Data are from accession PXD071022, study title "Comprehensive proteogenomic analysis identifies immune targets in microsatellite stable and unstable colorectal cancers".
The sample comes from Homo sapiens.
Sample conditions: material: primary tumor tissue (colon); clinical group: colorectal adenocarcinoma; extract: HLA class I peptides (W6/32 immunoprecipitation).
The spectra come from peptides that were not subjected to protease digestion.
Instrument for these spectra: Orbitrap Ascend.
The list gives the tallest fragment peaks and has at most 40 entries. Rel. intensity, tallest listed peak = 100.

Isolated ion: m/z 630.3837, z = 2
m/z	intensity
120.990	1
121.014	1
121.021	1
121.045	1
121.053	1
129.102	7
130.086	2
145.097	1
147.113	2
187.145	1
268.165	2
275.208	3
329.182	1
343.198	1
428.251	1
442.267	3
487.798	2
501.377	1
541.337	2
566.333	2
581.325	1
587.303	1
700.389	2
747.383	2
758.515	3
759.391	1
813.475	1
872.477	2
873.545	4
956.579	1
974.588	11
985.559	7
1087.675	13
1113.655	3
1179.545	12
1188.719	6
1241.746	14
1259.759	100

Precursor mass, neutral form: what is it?
(m/z − 1.00728) × 2 = 1258.753 Da.

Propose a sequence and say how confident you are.
ATITDKELLKK
Confidence: confident

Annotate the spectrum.
1259.759: precursor, 1087.675: y9, 974.588: y8, 985.559: b9, 129.102: y1-H2O, 1188.719: y10, 873.545: y7, 758.515: y6, 1113.655: b10, 275.208: y2, 487.798: y8++, 872.477: b8, 268.165: b3-H2O, 130.086: y1-NH3, 147.113: y1, 759.391: b7, 956.579: y8-H2O, 145.097: a2, 501.377: y4

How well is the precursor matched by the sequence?
Calculated m/z: 630.3821; error: +2.5 ppm.

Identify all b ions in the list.
b7, b8, b9 and b10.